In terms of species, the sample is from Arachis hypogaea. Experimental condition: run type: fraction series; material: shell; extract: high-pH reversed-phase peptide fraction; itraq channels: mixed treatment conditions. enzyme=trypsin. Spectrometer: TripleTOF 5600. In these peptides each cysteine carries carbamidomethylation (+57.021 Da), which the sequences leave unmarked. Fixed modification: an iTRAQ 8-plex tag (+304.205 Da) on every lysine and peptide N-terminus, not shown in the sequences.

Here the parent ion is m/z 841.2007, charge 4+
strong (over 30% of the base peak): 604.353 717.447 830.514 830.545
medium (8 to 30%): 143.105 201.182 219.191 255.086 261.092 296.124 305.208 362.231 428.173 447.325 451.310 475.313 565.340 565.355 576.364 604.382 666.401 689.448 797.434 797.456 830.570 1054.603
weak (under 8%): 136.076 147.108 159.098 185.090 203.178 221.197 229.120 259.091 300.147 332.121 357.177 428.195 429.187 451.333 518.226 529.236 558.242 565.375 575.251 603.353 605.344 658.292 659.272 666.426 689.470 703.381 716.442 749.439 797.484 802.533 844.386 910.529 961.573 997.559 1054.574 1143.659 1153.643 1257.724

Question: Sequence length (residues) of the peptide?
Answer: Number of residues: 26.

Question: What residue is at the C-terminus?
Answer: Lysine, K.

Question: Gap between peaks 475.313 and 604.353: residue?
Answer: They sit 129.040 apart, and that matches glutamate (E) (residue mass 129.043).

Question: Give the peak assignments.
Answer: 451.310 = y1+ +K, 565.355 = y2+ +N, 666.401 = y3+ +T, 797.456 = y4+ +M, 910.529 = y5+ +I, 997.559 = y6+ +S, 1054.574 = y7+ +G, 1153.643 = y8+ +V, 362.231 = b1+ +G, 475.313 = b2+ +L, 604.353 = b3+ +E, 717.447 = b4+ +L, 830.514 = b5+ +I, 1143.659 = b8+ +PSE, 447.325 = a2+, 576.364 = a3+, 185.090 = int. PS, 428.173 = int. PSEN, 305.208 = cleaved tag

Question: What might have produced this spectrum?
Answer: GLELIPSENFTSVSVMEAVGSIMTNK, probability 99%